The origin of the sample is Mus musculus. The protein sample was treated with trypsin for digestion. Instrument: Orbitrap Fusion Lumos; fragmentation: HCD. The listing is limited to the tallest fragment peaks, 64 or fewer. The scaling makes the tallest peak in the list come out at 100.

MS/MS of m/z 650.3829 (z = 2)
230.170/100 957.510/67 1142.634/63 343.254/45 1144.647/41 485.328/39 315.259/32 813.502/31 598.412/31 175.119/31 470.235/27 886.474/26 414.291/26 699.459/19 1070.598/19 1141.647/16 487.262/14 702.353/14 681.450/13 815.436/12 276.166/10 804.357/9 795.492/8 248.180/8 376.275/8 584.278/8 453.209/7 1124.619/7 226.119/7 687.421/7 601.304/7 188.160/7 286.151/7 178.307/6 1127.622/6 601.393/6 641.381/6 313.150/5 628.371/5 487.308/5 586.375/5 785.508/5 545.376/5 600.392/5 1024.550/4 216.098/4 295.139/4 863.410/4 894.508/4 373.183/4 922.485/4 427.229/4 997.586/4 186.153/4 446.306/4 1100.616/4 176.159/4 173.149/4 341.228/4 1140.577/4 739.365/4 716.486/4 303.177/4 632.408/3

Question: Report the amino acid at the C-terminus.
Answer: R, arginine.

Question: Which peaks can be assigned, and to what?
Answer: y1 = 175.12; y2 = 303.18; y4 = 487.26; y5 = 601.30; y6 = 702.35; y7 = 815.44; y8 = 886.47; y9 = 957.51; b1 = 343.25; b2 = 414.29; b3 = 485.33; b4 = 598.41; b5 = 699.46; b6 = 813.50; b8 = 997.59; y2-NH3 = 286.15; y3-NH3 = 373.18; y4-NH3 = 470.24; y5-NH3 = 584.28; b5-H2O = 681.45; b6-H2O = 795.49; a1 = 315.26; a6 = 785.51; p-H2O²⁺ = 641.38; TN internal = 216.10; TNP-H2O internal = 295.14; TNP internal = 313.15; whole tag = 230.17

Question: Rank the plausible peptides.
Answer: (tmt)-IAAITNPSQR
Confidence: 0.99
Lower-ranked matches: none close

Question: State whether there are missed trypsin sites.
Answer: Count: 0.

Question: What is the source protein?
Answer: Unconventional myosin-Id (Myo1d, Q5SYD0), residues 119 to 128.